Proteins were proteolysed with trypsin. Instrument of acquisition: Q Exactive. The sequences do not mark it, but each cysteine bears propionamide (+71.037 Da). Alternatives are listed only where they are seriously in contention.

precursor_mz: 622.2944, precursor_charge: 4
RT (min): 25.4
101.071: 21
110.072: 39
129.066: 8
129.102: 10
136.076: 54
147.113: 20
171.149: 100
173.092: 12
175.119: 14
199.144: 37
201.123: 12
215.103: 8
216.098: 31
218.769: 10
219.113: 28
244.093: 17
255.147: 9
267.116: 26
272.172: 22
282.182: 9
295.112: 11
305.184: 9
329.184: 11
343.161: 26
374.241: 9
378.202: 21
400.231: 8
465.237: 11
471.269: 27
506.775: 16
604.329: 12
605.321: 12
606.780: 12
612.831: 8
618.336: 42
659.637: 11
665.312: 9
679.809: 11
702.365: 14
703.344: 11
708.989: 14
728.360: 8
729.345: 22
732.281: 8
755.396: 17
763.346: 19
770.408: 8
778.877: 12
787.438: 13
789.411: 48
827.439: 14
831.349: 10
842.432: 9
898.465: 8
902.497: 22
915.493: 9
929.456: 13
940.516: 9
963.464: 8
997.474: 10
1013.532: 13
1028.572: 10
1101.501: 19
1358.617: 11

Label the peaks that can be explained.
imm. Q 101.07
imm. H 110.07
imm. Y 136.08
a2 171.15
y1 175.12
b2 199.14
int EN-28 216.10
int FA 219.11
int EN 244.09
y2-17 255.15
int YM-28 267.12
y2 272.17
int YM 295.11
y6^2 378.20
y3 400.23
y8^2 465.24
y4 471.27
y11-17^2 606.78
y5 618.34
y18^3 665.31
y12^2 679.81
y19^3 708.99
y13^2 729.35
y6 755.40
y20^3 763.35
y14^2 778.88
y7 842.43
y8 929.46
y10 1101.50
y12 1358.62

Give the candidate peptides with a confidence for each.
- VVYMENGHVVEQGDSSHFAQPR | firm